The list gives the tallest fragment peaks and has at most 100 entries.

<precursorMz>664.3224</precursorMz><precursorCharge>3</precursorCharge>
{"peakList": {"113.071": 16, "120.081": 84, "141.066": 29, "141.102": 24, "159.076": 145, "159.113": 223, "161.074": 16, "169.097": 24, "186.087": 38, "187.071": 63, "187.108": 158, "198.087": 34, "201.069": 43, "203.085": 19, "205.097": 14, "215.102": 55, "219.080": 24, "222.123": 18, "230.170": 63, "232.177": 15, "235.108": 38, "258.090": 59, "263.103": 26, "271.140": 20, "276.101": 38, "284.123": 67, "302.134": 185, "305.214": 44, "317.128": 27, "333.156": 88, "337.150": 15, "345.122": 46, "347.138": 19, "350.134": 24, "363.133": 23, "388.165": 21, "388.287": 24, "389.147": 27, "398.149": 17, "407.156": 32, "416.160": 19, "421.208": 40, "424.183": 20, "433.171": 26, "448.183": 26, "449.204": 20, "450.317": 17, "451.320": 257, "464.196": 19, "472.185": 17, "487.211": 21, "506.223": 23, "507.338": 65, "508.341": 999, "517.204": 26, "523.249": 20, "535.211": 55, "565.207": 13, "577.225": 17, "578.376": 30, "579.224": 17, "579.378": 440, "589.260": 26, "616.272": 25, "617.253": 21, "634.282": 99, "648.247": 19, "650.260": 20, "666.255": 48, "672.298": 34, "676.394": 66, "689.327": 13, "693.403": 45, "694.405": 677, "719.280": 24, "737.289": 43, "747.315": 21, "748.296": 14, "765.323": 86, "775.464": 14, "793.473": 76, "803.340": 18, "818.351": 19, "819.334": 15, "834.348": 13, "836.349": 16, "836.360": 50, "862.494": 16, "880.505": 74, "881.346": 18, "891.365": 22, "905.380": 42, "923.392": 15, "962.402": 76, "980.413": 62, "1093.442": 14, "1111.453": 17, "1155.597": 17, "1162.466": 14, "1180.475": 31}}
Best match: VSDFGQMASGMSVDAGK[+304.2071]
Conf.: 0.99
Mods: a TMTpro tag on K17 | Chemical formula: C77[13C]7H136N20[15N]2O29S2 | Theoretical neutral mass: 1989.9461 Da | Intensity explained: 82% | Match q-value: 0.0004 | Protein: Microtubule-associated protein 2 (Map2, P15146) | Protein's organism: Rattus norvegicus | Observed mass: 1989.945 Da | Residues the ladder does not order: V1-S2
Identified fragments:
508.341	y2
694.405	y4
579.378	y3
451.320	y1
159.113	a2
302.134	b3
187.108	b2
159.076	int AS
634.282	b6
333.156	int FGQ
765.323	b7
120.081	imm(F)
793.473	y5
962.402	b10-H2O
880.505	y6
284.123	b3-H2O
676.394	y4-H2O
187.071	int DA
980.413	b10
258.090	int SGM-H2O
215.102	int VD
836.360	b8
305.214	whole tag
201.069	int MS-H2O
905.380	b9-H2O
421.208	a4
235.108	int DF-CO
276.101	int SGM
186.087	int GQ
407.156	int SDFG
1180.475	b12-H2O
141.066	int AS-H2O
317.128	int GQM
263.103	int DF
448.183	int DFGQ
616.272	b6-H2O
219.080	int MS
169.097	b2-H2O
350.134	int SDF
363.133	int SGMS
506.223	b5
747.315	b7-H2O
617.253	b6-NH3
388.165	int GQMA
449.204	b4
818.351	b8-H2O
464.196	int FGQM
347.138	int MASG
203.085	int MA
1155.597	y9
1111.453	b11
862.494	y6-H2O
923.392	b9
819.334	b8-NH3
748.296	b7-NH3
1093.442	b11-H2O
775.464	y5-H2O
205.097	int FG

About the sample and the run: Organism: Rattus norvegicus. Experimental condition: material: hippocampus; time: young adult (8 weeks old at start); tmt mix: ethanol gavage and water gavage rats; fraction: 19. For digestion, trypsin was used. Spectrometer: Q Exactive HF.